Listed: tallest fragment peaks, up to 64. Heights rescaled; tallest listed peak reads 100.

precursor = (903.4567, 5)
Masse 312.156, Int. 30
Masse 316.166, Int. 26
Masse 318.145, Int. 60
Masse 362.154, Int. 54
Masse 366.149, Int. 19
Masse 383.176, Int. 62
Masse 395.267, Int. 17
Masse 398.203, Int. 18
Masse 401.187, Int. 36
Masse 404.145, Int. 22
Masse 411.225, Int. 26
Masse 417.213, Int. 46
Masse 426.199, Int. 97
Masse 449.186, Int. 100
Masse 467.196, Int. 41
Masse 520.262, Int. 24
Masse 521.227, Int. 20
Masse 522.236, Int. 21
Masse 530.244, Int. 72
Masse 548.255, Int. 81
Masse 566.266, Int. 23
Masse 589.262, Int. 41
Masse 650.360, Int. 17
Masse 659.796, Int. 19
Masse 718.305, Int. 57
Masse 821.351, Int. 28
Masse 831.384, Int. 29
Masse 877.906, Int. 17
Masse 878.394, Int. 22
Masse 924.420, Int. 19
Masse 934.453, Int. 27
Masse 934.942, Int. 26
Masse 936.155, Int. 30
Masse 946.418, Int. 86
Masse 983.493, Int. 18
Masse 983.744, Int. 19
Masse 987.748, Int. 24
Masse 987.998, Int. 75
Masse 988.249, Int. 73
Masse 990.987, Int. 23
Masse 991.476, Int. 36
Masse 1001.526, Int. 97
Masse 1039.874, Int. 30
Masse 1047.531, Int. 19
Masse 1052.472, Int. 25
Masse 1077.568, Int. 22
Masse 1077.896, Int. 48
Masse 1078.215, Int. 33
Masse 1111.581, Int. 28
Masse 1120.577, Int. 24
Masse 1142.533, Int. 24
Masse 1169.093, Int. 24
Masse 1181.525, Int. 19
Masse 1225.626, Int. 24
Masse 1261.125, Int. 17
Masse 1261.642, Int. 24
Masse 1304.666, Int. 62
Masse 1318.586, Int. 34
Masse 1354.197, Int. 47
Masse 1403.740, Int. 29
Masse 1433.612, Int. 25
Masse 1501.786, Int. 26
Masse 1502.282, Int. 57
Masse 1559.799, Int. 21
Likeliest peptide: MTFSVPAQEYELDPVVVSALDKLLILHADHEQNC[Carbamidomethyl]STSTVR (99%)
PTMs: carbamidomethylation on C34 | Theoretical neutral mass: 4512.2305 Da | Mass error: +3.7 ppm | Matched intensity: 61% | Backbone bonds with an ion: 24 of 39 | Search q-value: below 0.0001
Peak assignments: 312.156 int(DPV), 362.154 b3-H2O, 395.267 int(PVVV), 411.225 int(DPVV), 426.199 int(PAQE), 449.186 b4-H2O, 467.196 b4, 521.227 int(YELD), 548.255 b5-H2O, 566.266 b5, 589.262 int(PAQEY), 650.360 y6, 659.796 y11 2+, 718.305 int(PAQEYE), 821.351 y14 2+, 877.906 y15 2+, 924.420 y8, 934.453 y16 2+, 936.155 y25 3+, 990.987 y17 2+, 1001.526 y27 3+, 1039.874 y28 3+, 1047.531 y18 2+, 1052.472 y9, 1077.568 y29 3+, 1077.896 y29 3+ 13C, 1111.581 y19 2+, 1120.577 y30 3+, 1169.093 y20 2+, 1181.525 y10, 1225.626 y21 2+, 1261.125 y22 2+, 1304.666 y23 2+, 1318.586 y11, 1354.197 y24 2+, 1403.740 y25 2+, 1433.612 y12, 1501.786 y27 2+, 1502.282 y27 2+ 13C

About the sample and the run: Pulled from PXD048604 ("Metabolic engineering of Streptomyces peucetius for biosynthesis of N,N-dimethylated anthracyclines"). Sampled organism(s): Streptomyces peucetius subsp. caesius. The digesting enzyme was trypsin. Tandem mass spectra were obtained on Q Exactive HF by means of HCD fragmentation.